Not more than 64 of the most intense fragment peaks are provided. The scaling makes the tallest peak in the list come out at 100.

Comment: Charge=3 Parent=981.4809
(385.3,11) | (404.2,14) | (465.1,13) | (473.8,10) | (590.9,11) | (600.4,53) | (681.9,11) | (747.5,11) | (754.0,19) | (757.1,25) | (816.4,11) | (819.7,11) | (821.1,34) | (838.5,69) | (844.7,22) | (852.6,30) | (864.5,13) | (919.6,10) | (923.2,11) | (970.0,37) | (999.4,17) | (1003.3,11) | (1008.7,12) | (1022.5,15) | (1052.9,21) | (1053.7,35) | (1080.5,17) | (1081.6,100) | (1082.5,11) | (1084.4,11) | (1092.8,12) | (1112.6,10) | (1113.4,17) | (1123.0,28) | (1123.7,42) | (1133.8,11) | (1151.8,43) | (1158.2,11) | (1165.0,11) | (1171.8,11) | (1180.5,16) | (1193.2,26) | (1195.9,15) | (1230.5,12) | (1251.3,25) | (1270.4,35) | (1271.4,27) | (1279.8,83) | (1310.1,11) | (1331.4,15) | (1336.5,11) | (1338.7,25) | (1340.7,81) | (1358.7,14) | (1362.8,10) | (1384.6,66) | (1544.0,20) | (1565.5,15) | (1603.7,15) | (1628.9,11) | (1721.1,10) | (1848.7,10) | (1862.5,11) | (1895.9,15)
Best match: LSLAPPPAFVSAPEDAGAAGDAVGT[+79.9663]PVSAAR
Posterior probability: 0.90
Competing matches: nothing close
Theoretical neutral mass: 2941.4223 Da
Explained intensity: 43%
Cleavages seen: 11 of 30
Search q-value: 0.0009
Residues the ladder does not order: L1-A4, P5-A8, F9-A12, P13-A19, A22-V23, P26-V27, S28-A30
Annotation: 1081.6 b24^2+, 1279.8 y27^2+, 838.5 y8, 1384.6 b30^2+, 600.4 y6, 1151.8 b12, 1123.7 y11, 1270.4 b27^2+, 1123.0 b25-H3PO4^2+, 1180.5 y12, 404.2 y4, 1008.7 y10, 385.3 b4, 1171.8 b26-H3PO4^2+, 1133.8 b12-H2O or y25-H3PO4^2+, 747.5 b8, 590.9 y12^2+, 923.2 y20-H2O^2+

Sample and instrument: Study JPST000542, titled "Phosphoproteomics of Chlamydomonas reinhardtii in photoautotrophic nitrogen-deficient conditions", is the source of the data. Digest: trypsin. Acquisition was done on LTQ Orbitrap. Low-resolution MS/MS; allow 0.5 m/z on fragment masses.